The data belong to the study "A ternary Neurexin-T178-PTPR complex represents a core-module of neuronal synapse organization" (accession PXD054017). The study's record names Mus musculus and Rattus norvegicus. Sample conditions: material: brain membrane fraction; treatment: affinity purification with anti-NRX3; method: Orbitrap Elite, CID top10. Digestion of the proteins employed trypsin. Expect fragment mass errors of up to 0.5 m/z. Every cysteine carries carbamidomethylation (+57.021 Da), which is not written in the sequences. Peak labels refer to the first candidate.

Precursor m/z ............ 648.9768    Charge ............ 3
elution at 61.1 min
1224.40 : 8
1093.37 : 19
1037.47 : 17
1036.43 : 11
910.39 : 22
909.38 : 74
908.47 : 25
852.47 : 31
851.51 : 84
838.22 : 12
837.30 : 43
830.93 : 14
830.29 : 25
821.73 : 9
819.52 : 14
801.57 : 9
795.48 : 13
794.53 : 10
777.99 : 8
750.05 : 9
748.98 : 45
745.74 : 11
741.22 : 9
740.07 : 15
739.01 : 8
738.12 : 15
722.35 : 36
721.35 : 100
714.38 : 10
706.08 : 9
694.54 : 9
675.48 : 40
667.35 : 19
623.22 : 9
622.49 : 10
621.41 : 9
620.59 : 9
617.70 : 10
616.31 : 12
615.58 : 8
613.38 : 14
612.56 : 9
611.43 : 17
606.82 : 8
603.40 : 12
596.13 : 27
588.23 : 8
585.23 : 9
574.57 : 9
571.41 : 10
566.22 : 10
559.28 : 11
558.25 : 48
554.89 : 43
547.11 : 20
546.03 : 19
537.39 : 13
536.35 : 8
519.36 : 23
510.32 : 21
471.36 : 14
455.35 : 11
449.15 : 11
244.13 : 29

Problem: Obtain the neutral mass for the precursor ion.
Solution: It is 1943.909 Da, since (m/z − 1.00728) × 3 gives that value.

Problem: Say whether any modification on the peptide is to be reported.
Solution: Affirmative: oxidation on M5.

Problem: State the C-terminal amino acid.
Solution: Lysine, written K.

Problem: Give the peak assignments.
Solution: 244.13 is y2 | 449.15 is b4 | 471.36 is y4 | 519.36 is y9²⁺ | 554.89 is y10²⁺ | 558.25 is y5 | 559.28 is y5 13C | 596.13 is b5 | 611.43 is y11²⁺ | 675.48 is y13²⁺ | 694.54 is b13²⁺ | 721.35 is y6 | 722.35 is y6 13C | 738.12 is b14²⁺ | 748.98 is y14²⁺ | 830.29 is y15²⁺ | 837.30 is b8 | 838.22 is b8 13C | 851.51 is b16²⁺ | 908.47 is b9 | 909.38 is y8 | 910.39 is y8 13C | 1036.43 is b10 | 1037.47 is y9 | 1093.37 is b11 | 1224.40 is b12

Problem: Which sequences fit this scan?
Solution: GDLYM[Oxidation]AGLAQGMYSNLPK, secure, 99%

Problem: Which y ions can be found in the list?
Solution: y2, y4, y5, y6, y8, y9, y10, y11, y13, y14 and y15.

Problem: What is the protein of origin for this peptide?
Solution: Neurexin-3 (Nrxn3, Q6P9K9, Mus musculus), residues 990 to 1007; the same sequence is also encoded elsewhere (other genes: 3).